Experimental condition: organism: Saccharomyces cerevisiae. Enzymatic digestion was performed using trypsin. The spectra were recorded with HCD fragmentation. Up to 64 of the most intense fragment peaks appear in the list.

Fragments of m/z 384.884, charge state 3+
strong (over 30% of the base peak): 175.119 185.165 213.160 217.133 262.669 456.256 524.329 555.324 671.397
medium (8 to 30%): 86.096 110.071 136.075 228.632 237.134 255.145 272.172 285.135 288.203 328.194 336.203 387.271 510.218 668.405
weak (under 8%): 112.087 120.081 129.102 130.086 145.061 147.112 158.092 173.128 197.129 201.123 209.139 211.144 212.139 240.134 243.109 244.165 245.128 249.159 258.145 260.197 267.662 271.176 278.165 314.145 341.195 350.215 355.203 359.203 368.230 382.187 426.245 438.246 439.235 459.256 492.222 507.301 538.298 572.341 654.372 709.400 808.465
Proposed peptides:
* SGSIVHINTPK [fairly confident, 90%]
Elemental formula: C50H85N15O16; Matched intensity: 8%; Cleavages seen: 7 of 10
Ions assigned:
Imm-L/I	86.096
Imm-H	110.071
y1-H2O	129.102
y2	244.165
y1	147.112
y5	572.341
y6	709.400
y6 2+	355.203
y1-NH3	130.086
y7	808.465
b2	145.061
y4	459.256